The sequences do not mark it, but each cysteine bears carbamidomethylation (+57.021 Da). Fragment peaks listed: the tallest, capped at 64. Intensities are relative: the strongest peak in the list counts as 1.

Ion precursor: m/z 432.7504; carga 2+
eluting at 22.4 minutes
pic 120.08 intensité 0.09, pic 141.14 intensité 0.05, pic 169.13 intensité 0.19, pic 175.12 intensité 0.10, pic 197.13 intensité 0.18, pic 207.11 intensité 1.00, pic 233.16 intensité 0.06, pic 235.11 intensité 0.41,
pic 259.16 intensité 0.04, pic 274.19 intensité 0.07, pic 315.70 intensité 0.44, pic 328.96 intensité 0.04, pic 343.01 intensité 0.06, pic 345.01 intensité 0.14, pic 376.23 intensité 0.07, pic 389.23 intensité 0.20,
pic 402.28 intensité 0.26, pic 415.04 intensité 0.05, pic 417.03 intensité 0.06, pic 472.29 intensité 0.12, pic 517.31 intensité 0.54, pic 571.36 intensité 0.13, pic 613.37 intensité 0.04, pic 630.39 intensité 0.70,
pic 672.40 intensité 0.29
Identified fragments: y1 (175.12), y2 (274.19), y3 (402.28), y4 (517.31), y4 2+ (259.16), y5 (630.39), y5 2+ (315.70), y6 2+ (389.23), b2 (235.11), y5-NH3 (613.37), a2 (207.11), imm F (120.08)
Peptide: SFIDKVR (prob. 0.98)
Modified residues: none
Formula: C39H65N11O11
Calculated monoisotopic mass: 863.4865 Da
Error: -0.3 ppm
Intensity explained: 73%
Bonds covered: 6 of 6
Precursor neutral mass: 863.486 Da
Order not shown by the fragments: none

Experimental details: Conditions of this sample: material: biological traces on historical clothing; extract: SDS-PAGE single band, trypsin digest. Digestion enzyme: trypsin. Analysis was carried out on Orbitrap Astral.